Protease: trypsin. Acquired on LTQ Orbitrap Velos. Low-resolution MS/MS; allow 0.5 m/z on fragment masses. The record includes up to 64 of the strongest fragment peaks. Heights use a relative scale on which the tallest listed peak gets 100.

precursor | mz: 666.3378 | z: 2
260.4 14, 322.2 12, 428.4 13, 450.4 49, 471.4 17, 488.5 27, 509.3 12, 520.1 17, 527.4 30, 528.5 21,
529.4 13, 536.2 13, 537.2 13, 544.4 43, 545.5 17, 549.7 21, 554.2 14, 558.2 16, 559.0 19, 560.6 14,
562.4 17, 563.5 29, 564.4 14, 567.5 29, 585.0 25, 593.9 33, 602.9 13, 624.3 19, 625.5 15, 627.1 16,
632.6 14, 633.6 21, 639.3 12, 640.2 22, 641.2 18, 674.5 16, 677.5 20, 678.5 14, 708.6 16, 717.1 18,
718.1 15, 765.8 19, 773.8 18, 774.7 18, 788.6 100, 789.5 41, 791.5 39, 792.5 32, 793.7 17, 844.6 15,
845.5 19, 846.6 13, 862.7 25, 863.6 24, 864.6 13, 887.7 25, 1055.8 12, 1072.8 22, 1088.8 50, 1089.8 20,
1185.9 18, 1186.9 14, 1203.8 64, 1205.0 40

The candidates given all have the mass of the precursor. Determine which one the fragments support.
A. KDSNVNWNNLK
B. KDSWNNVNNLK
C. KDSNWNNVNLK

Option A. Matched b and y ions stand at 12 for A, 9 for B and 8 for C.

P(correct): 99%
What each peak is:
ion	m/z
y2	260.4
b4-NH3	428.4
y4	488.5
b5	544.4
b5 13C	545.5
y5	674.5
y6	788.6
y6 13C	789.5
b7	844.6
y7	887.7
b9	1072.8
y9	1088.8
y9 13C	1089.8
y10	1203.8
y10 13C	1205.0